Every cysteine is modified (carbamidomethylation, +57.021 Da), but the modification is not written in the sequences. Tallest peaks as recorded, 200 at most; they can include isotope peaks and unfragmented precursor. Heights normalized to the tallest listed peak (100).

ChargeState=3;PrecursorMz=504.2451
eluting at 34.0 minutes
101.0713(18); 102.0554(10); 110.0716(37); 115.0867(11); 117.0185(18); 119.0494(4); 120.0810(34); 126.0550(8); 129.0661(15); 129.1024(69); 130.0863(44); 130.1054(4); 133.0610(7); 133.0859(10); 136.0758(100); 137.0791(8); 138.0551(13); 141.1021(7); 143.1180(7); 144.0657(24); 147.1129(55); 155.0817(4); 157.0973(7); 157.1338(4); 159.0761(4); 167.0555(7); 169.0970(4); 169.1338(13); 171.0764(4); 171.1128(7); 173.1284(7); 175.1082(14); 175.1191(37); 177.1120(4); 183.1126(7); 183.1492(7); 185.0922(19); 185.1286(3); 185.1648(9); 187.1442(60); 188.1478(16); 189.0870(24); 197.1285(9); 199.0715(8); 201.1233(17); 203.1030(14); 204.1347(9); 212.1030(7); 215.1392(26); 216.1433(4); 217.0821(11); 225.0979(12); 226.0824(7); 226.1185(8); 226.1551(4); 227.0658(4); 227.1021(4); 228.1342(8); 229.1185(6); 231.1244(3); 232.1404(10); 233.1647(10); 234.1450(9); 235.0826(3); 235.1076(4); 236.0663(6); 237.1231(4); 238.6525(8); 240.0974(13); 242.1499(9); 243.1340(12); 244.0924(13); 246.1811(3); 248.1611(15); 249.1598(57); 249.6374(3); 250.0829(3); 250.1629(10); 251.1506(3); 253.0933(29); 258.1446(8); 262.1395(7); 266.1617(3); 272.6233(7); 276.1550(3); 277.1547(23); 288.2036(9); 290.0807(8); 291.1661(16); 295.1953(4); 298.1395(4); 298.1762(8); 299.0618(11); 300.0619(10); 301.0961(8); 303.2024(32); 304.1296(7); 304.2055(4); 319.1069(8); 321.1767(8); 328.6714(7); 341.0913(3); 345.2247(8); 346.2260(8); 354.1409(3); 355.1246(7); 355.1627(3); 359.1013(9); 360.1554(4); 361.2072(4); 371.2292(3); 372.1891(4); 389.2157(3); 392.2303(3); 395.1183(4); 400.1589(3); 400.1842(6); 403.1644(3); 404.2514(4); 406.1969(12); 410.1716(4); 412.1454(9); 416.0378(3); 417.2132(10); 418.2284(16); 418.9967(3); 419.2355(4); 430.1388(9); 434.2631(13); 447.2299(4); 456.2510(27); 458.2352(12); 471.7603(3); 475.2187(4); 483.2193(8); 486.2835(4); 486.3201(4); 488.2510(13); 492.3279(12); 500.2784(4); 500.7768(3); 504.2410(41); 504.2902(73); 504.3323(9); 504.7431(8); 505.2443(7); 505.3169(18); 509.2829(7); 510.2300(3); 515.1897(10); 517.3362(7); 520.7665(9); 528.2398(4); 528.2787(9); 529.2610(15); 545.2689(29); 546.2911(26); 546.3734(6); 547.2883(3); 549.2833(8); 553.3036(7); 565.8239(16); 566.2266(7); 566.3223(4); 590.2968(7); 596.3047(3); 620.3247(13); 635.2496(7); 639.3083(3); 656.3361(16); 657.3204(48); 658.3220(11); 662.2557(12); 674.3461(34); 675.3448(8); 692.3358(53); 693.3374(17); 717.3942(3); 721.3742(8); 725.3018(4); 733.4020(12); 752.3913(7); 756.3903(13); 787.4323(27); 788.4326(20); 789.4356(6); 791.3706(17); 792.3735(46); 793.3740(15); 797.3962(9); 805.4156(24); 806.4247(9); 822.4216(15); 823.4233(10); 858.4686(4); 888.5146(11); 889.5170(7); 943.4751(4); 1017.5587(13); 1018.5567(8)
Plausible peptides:
1) YLECSALQQDGVK: confident
PTMs: only the fixed ones; Elemental formula: C64H103N17O23S; Share of listed intensity explained: 32%; Bond coverage: 11 of 12; Protein: Rho-related GTP-binding protein RhoG (RHOG, P84095); Location: 154-166; Residues whose order the peaks leave open: Y1-L2
Peak annotations: 147.1129 is y1; 246.1811 is y2; 303.2024 is y3; 418.2284 is y4; 546.2911 is y5; 674.3461 is y6; 787.4323 is y7; 858.4686 is y8; 277.1547 is b2; 406.1969 is b3; 566.2266 is b4; 129.1024 is y1-H2O; 130.0863 is y1-NH3; 528.2787 is y5-H2O; 529.2610 is y5-NH3; 656.3361 is y6-H2O; 657.3204 is y6-NH3; 328.6714 is y6-H2O 2+; 635.2496 is b5-H2O; 249.1598 is a2; 504.2410 is precursor 3+; 301.0961 is int CSA-H2O; 319.1069 is int CSA; 400.1842 is int QDGV; 403.1644 is int LEC; 101.0713 is Imm-Q; 102.0554 is Imm-E; 136.0758 is Imm-Y; 130.1054 is y1-H2O iso1; 137.0791 is Imm-Y iso1; 250.1629 is a2 iso1; 304.2055 is y3 iso1; 419.2355 is y4 iso1; 658.3220 is y6-NH3 iso1; 675.3448 is y6 iso1; 788.4326 is y7 iso1; 789.4356 is y7 iso2

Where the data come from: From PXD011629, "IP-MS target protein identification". Experimental condition: material: SDS-PAGE gel band of immunoprecipitate; treatment: immunoprecipitation with monoclonal antibody; extract: antibody pull-down, in-gel digest. Proteins were cut into peptides with trypsin. Note that fragmentation was by HCD.